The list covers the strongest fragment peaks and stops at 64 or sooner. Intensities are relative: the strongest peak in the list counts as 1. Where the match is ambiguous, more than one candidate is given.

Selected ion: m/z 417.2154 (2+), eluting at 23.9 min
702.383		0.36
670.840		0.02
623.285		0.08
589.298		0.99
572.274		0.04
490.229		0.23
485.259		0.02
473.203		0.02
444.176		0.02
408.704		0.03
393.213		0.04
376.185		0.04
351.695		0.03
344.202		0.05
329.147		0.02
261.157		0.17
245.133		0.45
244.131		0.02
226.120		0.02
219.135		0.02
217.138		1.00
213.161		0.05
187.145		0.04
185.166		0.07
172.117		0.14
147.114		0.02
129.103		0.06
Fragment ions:
147.11  y1 +K
261.16  y2 +N
376.19  y3 +D
490.23  y4 +N
589.30  y5 +V
702.38  y6 +L
351.70  y6++
245.13  b2 +ML
344.20  b3 +V
129.10  y1-H2O
244.13  y2-NH3
473.20  y4-NH3
572.27  y5-NH3
217.14  a2
408.70  parent-NH3++
185.17  int LV-CO
213.16  int LV
329.15  int VND
Candidate: MLVNDNK (prob. 99%)
Precursor mass error: +5.9 ppm
Intensity explained: 90%
Cleavages seen: 6 of 6
Precursor neutral mass: 832.416 Da
Order not fixed by the main ion series: none

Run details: This one is from Homo sapiens. Digest: trypsin. Fragmentation mode: HCD.